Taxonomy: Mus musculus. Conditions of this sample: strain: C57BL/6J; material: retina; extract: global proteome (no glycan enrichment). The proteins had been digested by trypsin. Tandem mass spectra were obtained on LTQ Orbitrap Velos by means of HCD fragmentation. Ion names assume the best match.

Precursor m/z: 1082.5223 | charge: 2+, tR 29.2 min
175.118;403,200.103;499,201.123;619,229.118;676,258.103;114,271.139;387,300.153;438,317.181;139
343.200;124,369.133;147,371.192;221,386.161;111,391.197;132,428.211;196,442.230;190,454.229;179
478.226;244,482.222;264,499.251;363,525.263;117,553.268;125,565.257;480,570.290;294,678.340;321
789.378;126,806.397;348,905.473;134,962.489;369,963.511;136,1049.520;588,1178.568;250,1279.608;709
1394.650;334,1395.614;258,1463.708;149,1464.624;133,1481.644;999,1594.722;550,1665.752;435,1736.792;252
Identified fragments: 175.118 (y1), 391.197 (y3), 478.226 (y4), 565.257 (y5), 678.340 (y6), 806.397 (y7), 905.473 (y8), 962.489 (y9), 1049.520 (y10), 525.263 (y10^2), 1178.568 (y11), 1279.608 (y12), 1394.650 (y13), 229.118 (b2), 300.153 (b3), 428.211 (b4), 499.251 (b5), 570.290 (b6), 789.378 (y7-NH3), 1464.624 (y14-NH3), 482.222 (b5-NH3), 553.268 (b6-NH3), 201.123 (a2), 200.103 (internal AQ), 271.139 (internal AQA)
Peptide: DLAQAALSDTESGVQLSSSER, probability 0.99
Calculated mass: 2163.0291 Da | Matched intensity: 68% | Bonds covered: 17 of 20 | Protein's organism: Mus musculus | Neutral mass: 2163.030 Da